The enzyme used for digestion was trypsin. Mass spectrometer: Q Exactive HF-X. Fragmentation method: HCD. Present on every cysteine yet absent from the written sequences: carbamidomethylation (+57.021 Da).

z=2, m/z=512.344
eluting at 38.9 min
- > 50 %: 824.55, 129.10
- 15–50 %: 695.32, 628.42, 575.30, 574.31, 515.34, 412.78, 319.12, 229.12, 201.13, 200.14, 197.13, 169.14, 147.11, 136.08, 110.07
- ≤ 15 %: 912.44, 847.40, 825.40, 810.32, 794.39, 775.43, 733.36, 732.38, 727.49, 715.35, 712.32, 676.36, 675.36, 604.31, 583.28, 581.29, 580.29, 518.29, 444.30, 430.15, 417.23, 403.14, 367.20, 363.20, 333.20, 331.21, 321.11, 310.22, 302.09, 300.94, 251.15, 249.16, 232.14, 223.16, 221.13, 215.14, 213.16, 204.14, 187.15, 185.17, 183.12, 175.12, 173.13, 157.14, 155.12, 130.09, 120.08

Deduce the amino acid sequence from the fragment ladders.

Precursor m/z = 512.344, charge = 2+, neutral mass = 1022.673 Da.

For the y series, read from the C-terminus and start from water plus a proton (19.018):
y1 175.12: +156.10 = R
y2 232.14: +57.02 = G
y3 331.21: +99.07 = V
y4 444.30: +113.09 = L/I
y5 515.34: +71.04 = A
y6 628.42: +113.08 = L/I
y7 727.49: +99.07 = V
y8 824.55: +97.06 = P
Delta mass, final y ion to intact peptide (MH+): 199.13 = a gap that could be A + K

These steps get as far as {199.13}PVLALVGR, leaving the gaps open. Read L as L or I.

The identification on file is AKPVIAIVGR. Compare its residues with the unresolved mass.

- AK: calculated 199.132, observed 199.13
The peptide's calculated mass is 1022.660 Da.

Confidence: 0.99
Peak labels: y_1+ 175.12 | b_2-NH3+ 183.12 | b_2+ 200.14 | y_2+ 232.14 | internal-PVI 310.22 | y_3+ 331.21 | y_8++ 412.78 | y_4+ 444.30 | y_5+ 515.34 | y_6+ 628.42 | y_7+ 727.49 | y_8+ 824.55